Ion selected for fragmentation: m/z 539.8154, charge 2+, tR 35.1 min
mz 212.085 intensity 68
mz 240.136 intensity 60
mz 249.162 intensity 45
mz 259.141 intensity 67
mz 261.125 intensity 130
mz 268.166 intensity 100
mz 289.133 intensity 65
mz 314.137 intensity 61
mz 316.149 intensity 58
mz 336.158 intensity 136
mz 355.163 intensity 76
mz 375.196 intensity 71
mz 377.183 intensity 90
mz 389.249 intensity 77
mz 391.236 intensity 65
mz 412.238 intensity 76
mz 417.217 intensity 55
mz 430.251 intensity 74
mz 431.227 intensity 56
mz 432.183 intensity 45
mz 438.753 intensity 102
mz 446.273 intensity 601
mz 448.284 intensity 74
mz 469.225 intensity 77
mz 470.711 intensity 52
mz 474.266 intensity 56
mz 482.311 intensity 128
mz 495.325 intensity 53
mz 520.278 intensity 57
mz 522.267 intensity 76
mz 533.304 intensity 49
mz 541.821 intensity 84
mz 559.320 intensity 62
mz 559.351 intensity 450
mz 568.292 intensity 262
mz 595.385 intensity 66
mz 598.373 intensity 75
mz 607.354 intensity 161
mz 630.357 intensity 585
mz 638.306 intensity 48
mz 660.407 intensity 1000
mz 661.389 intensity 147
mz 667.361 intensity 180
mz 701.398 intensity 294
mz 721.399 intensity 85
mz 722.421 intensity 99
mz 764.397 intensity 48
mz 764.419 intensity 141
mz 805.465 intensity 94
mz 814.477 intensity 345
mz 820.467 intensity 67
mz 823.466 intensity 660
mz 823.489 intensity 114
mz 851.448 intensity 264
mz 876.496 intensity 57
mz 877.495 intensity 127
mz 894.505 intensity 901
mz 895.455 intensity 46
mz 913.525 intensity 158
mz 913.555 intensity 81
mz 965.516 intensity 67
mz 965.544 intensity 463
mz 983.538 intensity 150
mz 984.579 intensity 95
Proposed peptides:
#1 LAAYTLGLTR (very high)
Chemical formula: C49H83N13O14; Error: -1.9 ppm; Cleavages seen: 7 of 9; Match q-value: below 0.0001; Residues whose order the peaks leave open: L8-R10
Fragment matches: 660.41 is y6; 894.51 is y8; 823.47 is y7; 446.27 is y4; 965.54 is y9; 336.16 is internal-AYT; 438.75 is y8-H2O²⁺; 805.47 is y7-H2O; 389.25 is y3; 412.24 is y7²⁺; 259.14 is y2-NH3; 520.28 is b5; 876.50 is y8-H2O; 474.27 is y9-H2O²⁺

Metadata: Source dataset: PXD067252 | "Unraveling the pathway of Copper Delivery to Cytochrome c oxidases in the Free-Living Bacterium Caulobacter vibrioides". The sample was obtained from Caulobacter vibrioides NA1000. Experimental condition: strain: NA1000; material: whole cells. Proteins were digested with trypsin. Measured on timsTOF Pro.